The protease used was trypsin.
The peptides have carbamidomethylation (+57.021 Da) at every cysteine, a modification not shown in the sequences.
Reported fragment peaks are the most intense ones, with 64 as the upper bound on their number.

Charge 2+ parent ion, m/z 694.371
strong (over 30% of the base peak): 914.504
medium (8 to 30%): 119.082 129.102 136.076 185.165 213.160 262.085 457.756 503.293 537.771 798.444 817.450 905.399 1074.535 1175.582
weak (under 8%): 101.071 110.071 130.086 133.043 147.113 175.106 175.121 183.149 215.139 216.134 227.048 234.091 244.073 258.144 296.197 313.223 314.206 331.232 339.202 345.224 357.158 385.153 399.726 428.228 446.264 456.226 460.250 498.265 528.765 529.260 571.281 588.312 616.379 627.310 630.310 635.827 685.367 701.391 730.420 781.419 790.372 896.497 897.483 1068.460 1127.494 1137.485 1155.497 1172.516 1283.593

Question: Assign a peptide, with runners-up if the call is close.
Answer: VLTCPSNLGTGLR [secure, 99%]

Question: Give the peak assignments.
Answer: imm(C(cam)) (133.043) | y1 (175.121) | a2 (185.165) | b2 (213.160) | internal-LT (215.139) | internal-TC-28 (234.091) | internal-TC-18 (244.073) | internal-TC (262.085) | b3-18 (296.197) | b3 (314.206) | y3 (345.224) | b4-18 (456.226) | y9^2+ (457.756) | y5 (503.293) | y10-18^2+ (528.765) | y10-17^2+ (529.260) | y10^2+ (537.771) | y6 (616.379) | y12-18^2+ (635.827) | prec-18^2+ (685.367) | y7 (730.420) | y8 (817.450) | y9-18 (896.497) | y9-17 (897.483) | y9 (914.504) | y10 (1074.535) | y11 (1175.582)

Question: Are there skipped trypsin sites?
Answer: No missed sites.

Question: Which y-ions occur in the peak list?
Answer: y1, y3, y5, y6, y7, y8, y9, y10 and y11.